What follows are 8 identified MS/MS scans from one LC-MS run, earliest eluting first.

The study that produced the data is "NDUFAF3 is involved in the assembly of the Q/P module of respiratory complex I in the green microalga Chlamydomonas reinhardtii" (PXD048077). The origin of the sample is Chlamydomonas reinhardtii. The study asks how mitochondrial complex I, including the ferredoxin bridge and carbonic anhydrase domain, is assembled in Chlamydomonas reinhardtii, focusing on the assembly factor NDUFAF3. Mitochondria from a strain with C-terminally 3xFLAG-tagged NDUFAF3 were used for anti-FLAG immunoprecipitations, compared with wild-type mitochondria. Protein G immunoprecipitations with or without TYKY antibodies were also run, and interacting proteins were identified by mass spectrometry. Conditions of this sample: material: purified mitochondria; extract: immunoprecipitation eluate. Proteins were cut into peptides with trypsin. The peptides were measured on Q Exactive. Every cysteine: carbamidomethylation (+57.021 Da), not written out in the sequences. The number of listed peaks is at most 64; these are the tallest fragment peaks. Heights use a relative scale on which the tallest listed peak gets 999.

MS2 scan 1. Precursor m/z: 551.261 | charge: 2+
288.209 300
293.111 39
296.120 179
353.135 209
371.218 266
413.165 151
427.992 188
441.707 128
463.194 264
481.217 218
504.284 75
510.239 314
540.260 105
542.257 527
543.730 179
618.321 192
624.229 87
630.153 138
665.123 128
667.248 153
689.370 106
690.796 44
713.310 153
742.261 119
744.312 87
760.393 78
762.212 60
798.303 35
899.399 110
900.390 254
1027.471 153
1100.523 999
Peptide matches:
#1 GHM[Oxidation]AANTDIR (prob. 90%)
Ion assignments:
288.209 300 = y2
293.111 39 = unassigned
296.120 179 = unassigned
353.135 209 = unassigned
371.218 266 = unassigned
413.165 151 = b4
427.992 188 = unassigned
441.707 128 = unassigned
463.194 264 = unassigned
481.217 218 = unassigned
504.284 75 = y4
510.239 314 = unassigned
540.260 105 = unassigned
542.257 527 = precursor-H2O^2
543.730 179 = unassigned
618.321 192 = y5
624.229 87 = unassigned
630.153 138 = unassigned
665.123 128 = unassigned
667.248 153 = unassigned
689.370 106 = y6
690.796 44 = unassigned
713.310 153 = unassigned
742.261 119 = unassigned
744.312 87 = unassigned
760.393 78 = y7
762.212 60 = unassigned
798.303 35 = unassigned
899.399 110 = unassigned
900.390 254 = unassigned
1027.471 153 = y9-NH3
1100.523 999 = unassigned

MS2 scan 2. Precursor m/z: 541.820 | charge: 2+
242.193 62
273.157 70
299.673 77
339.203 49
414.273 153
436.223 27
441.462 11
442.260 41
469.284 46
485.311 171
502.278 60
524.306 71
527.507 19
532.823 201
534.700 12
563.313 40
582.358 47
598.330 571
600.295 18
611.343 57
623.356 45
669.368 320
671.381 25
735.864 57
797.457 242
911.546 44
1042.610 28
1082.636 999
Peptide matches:
#1 ATLKAPSAAPR (prob. 90%)
Ion assignments:
242.193 62 = unassigned
273.157 70 = unassigned
299.673 77 = y6^2
339.203 49 = unassigned
414.273 153 = b4
436.223 27 = unassigned
441.462 11 = unassigned
442.260 41 = unassigned
469.284 46 = unassigned
485.311 171 = b5
502.278 60 = unassigned
524.306 71 = unassigned
527.507 19 = unassigned
532.823 201 = precursor-H2O^2
534.700 12 = unassigned
563.313 40 = unassigned
582.358 47 = b6
598.330 571 = y6
600.295 18 = unassigned
611.343 57 = unassigned
623.356 45 = unassigned
669.368 320 = y7
671.381 25 = unassigned
735.864 57 = unassigned
797.457 242 = y8
911.546 44 = unassigned
1042.610 28 = unassigned
1082.636 999 = precursor

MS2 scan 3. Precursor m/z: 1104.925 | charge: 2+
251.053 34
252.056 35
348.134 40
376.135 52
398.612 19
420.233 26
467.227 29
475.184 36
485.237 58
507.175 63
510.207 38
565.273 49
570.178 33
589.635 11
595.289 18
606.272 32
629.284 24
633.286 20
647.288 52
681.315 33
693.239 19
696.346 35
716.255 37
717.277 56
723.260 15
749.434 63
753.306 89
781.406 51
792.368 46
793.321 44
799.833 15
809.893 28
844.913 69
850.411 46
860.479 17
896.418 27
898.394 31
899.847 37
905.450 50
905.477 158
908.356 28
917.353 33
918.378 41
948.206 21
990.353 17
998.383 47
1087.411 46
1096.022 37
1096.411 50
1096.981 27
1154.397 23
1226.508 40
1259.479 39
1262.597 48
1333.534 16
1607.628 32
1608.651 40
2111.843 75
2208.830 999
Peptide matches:
#1 TGGCPENCNYCSQSSSWSK (prob. 90%)
Ion assignments:
251.053 34 = unassigned
252.056 35 = unassigned
348.134 40 = a4
376.135 52 = b4
398.612 19 = unassigned
420.233 26 = unassigned
467.227 29 = unassigned
475.184 36 = unassigned
485.237 58 = unassigned
507.175 63 = unassigned
510.207 38 = unassigned
565.273 49 = unassigned
570.178 33 = unassigned
589.635 11 = unassigned
595.289 18 = unassigned
606.272 32 = unassigned
629.284 24 = unassigned
633.286 20 = unassigned
647.288 52 = unassigned
681.315 33 = y6
693.239 19 = unassigned
696.346 35 = unassigned
716.255 37 = b7
717.277 56 = unassigned
723.260 15 = unassigned
749.434 63 = unassigned
753.306 89 = unassigned
781.406 51 = unassigned
792.368 46 = y7-NH3
793.321 44 = unassigned
799.833 15 = unassigned
809.893 28 = unassigned
844.913 69 = unassigned
850.411 46 = unassigned
860.479 17 = unassigned
896.418 27 = y8
898.394 31 = unassigned
899.847 37 = unassigned
905.450 50 = unassigned
905.477 158 = unassigned
908.356 28 = y15-H2O^2
917.353 33 = y15^2
918.378 41 = unassigned
948.206 21 = unassigned
990.353 17 = b9
998.383 47 = unassigned
1087.411 46 = unassigned
1096.022 37 = unassigned
1096.411 50 = precursor-NH3^2
1096.981 27 = unassigned
1154.397 23 = unassigned
1226.508 40 = unassigned
1259.479 39 = unassigned
1262.597 48 = unassigned
1333.534 16 = y11
1607.628 32 = y13
1608.651 40 = unassigned
2111.843 75 = unassigned
2208.830 999 = precursor

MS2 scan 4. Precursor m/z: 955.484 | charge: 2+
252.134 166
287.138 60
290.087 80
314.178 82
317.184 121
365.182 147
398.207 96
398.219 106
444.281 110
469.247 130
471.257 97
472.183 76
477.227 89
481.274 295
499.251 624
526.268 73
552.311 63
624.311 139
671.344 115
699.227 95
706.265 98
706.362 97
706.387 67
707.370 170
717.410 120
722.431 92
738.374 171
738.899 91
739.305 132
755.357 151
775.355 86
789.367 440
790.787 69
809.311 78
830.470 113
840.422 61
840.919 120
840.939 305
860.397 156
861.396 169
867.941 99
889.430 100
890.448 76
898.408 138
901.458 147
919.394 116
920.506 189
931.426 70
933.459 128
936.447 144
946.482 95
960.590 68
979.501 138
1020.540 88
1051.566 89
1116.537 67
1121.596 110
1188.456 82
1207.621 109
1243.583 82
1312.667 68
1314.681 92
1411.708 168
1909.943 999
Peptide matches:
#1 GTAPATPAAGALAAPGGTACAR (prob. 90%)
Ion assignments:
252.134 166 = unassigned
287.138 60 = unassigned
290.087 80 = unassigned
314.178 82 = unassigned
317.184 121 = unassigned
365.182 147 = unassigned
398.207 96 = b5
398.219 106 = unassigned
444.281 110 = unassigned
469.247 130 = unassigned
471.257 97 = a6
472.183 76 = unassigned
477.227 89 = y4
481.274 295 = internal-PAAGAL
499.251 624 = b6
526.268 73 = unassigned
552.311 63 = unassigned
624.311 139 = unassigned
671.344 115 = unassigned
699.227 95 = unassigned
706.265 98 = unassigned
706.362 97 = y16^2
706.387 67 = unassigned
707.370 170 = unassigned
717.410 120 = unassigned
722.431 92 = unassigned
738.374 171 = b9
738.899 91 = unassigned
739.305 132 = unassigned
755.357 151 = unassigned
775.355 86 = unassigned
789.367 440 = y8
790.787 69 = unassigned
809.311 78 = unassigned
830.470 113 = unassigned
840.422 61 = unassigned
840.919 120 = y19^2
840.939 305 = unassigned
860.397 156 = y9
861.396 169 = y9 iso1
867.941 99 = y20-NH3^2
889.430 100 = unassigned
890.448 76 = unassigned
898.408 138 = unassigned
901.458 147 = unassigned
919.394 116 = unassigned
920.506 189 = unassigned
931.426 70 = y10
933.459 128 = unassigned
936.447 144 = unassigned
946.482 95 = precursor-H2O^2
960.590 68 = unassigned
979.501 138 = unassigned
1020.540 88 = unassigned
1051.566 89 = unassigned
1116.537 67 = unassigned
1121.596 110 = b14
1188.456 82 = unassigned
1207.621 109 = unassigned
1243.583 82 = unassigned
1312.667 68 = unassigned
1314.681 92 = y15
1411.708 168 = y16
1909.943 999 = precursor

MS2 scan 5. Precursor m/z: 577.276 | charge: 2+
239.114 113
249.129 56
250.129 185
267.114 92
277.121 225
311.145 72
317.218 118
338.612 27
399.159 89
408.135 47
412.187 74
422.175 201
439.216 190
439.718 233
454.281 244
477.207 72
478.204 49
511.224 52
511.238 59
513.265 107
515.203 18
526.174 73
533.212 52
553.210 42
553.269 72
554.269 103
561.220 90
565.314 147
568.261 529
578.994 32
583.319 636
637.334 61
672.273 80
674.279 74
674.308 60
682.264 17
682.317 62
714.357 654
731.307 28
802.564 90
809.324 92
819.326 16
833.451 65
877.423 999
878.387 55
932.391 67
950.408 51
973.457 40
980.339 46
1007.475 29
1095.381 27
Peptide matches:
#1 EFYMEHIGK (prob. 99%)
Ion assignments:
239.114 113 = unassigned
249.129 56 = unassigned
250.129 185 = unassigned
267.114 92 = unassigned
277.121 225 = b2
311.145 72 = unassigned
317.218 118 = y3
338.612 27 = unassigned
399.159 89 = unassigned
408.135 47 = unassigned
412.187 74 = a3
422.175 201 = b3-H2O
439.216 190 = y7^2
439.718 233 = unassigned
454.281 244 = y4
477.207 72 = unassigned
478.204 49 = unassigned
511.224 52 = unassigned
511.238 59 = unassigned
513.265 107 = unassigned
515.203 18 = unassigned
526.174 73 = unassigned
533.212 52 = unassigned
553.210 42 = b4-H2O
553.269 72 = unassigned
554.269 103 = unassigned
561.220 90 = unassigned
565.314 147 = y5-H2O
568.261 529 = precursor-H2O^2
578.994 32 = unassigned
583.319 636 = y5
637.334 61 = unassigned
672.273 80 = unassigned
674.279 74 = unassigned
674.308 60 = unassigned
682.264 17 = unassigned
682.317 62 = unassigned
714.357 654 = y6
731.307 28 = unassigned
802.564 90 = unassigned
809.324 92 = unassigned
819.326 16 = unassigned
833.451 65 = unassigned
877.423 999 = y7
878.387 55 = unassigned
932.391 67 = b7-H2O
950.408 51 = b7
973.457 40 = unassigned
980.339 46 = unassigned
1007.475 29 = y8-NH3
1095.381 27 = unassigned

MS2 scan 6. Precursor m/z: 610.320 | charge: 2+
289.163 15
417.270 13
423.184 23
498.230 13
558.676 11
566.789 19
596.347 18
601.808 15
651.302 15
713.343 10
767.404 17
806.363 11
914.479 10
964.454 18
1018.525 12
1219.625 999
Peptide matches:
#1 RVPEADVFMR (prob. 90%)
Ion assignments:
289.163 15 = unassigned
417.270 13 = unassigned
423.184 23 = unassigned
498.230 13 = unassigned
558.676 11 = unassigned
566.789 19 = unassigned
596.347 18 = unassigned
601.808 15 = precursor-NH3^2
651.302 15 = b6-NH3
713.343 10 = unassigned
767.404 17 = b7
806.363 11 = unassigned
914.479 10 = b8
964.454 18 = y8
1018.525 12 = unassigned
1219.625 999 = precursor

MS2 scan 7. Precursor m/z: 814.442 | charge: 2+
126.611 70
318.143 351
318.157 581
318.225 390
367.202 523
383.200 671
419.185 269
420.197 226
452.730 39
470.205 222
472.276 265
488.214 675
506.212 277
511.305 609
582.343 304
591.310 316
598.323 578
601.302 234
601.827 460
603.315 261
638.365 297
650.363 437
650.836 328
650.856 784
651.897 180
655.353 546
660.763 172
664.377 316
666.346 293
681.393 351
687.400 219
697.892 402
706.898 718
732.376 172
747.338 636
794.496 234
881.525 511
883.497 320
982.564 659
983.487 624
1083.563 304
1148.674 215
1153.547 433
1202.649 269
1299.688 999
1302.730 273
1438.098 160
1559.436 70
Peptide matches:
#1 SQLPGYTSIVAGHVAK (prob. 99%)
Ion assignments:
126.611 70 = unassigned
318.143 351 = internal-PGY
318.157 581 = unassigned
318.225 390 = unassigned
367.202 523 = unassigned
383.200 671 = unassigned
419.185 269 = unassigned
420.197 226 = unassigned
452.730 39 = unassigned
470.205 222 = unassigned
472.276 265 = unassigned
488.214 675 = unassigned
506.212 277 = unassigned
511.305 609 = y5
582.343 304 = y6
591.310 316 = unassigned
598.323 578 = unassigned
601.302 234 = unassigned
601.827 460 = y12^2
603.315 261 = unassigned
638.365 297 = unassigned
650.363 437 = y13^2
650.836 328 = unassigned
650.856 784 = unassigned
651.897 180 = unassigned
655.353 546 = unassigned
660.763 172 = unassigned
664.377 316 = y7-NH3
666.346 293 = unassigned
681.393 351 = y7
687.400 219 = unassigned
697.892 402 = y14-H2O^2
706.898 718 = y14^2
732.376 172 = b15-H2O^2
747.338 636 = unassigned
794.496 234 = y8
881.525 511 = y9
883.497 320 = unassigned
982.564 659 = y10
983.487 624 = unassigned
1083.563 304 = unassigned
1148.674 215 = unassigned
1153.547 433 = unassigned
1202.649 269 = y12
1299.688 999 = y13
1302.730 273 = unassigned
1438.098 160 = unassigned
1559.436 70 = unassigned

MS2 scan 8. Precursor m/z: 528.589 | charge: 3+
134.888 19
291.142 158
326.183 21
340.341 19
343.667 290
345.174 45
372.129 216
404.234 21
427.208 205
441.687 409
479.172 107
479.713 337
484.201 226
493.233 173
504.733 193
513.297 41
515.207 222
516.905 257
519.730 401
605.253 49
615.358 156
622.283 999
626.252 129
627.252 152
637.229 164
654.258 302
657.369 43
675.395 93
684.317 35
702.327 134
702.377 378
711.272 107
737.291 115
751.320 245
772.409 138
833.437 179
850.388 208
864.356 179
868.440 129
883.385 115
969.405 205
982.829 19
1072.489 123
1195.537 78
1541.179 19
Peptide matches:
#1 MKELLSMEEMNTK (prob. 90%)
Ion assignments:
134.888 19 = unassigned
291.142 158 = unassigned
326.183 21 = unassigned
340.341 19 = unassigned
343.667 290 = unassigned
345.174 45 = y3-NH3
372.129 216 = unassigned
404.234 21 = unassigned
427.208 205 = unassigned
441.687 409 = y7^2
479.172 107 = unassigned
479.713 337 = unassigned
484.201 226 = unassigned
493.233 173 = unassigned
504.733 193 = unassigned
513.297 41 = unassigned
515.207 222 = unassigned
516.905 257 = unassigned
519.730 401 = unassigned
605.253 49 = y5-NH3
615.358 156 = b5
622.283 999 = y5
626.252 129 = unassigned
627.252 152 = unassigned
637.229 164 = unassigned
654.258 302 = unassigned
657.369 43 = unassigned
675.395 93 = unassigned
684.317 35 = unassigned
702.327 134 = unassigned
702.377 378 = b6
711.272 107 = unassigned
737.291 115 = unassigned
751.320 245 = y6
772.409 138 = unassigned
833.437 179 = b7
850.388 208 = unassigned
864.356 179 = y7-H2O
868.440 129 = unassigned
883.385 115 = unassigned
969.405 205 = y8
982.829 19 = unassigned
1072.489 123 = unassigned
1195.537 78 = unassigned
1541.179 19 = unassigned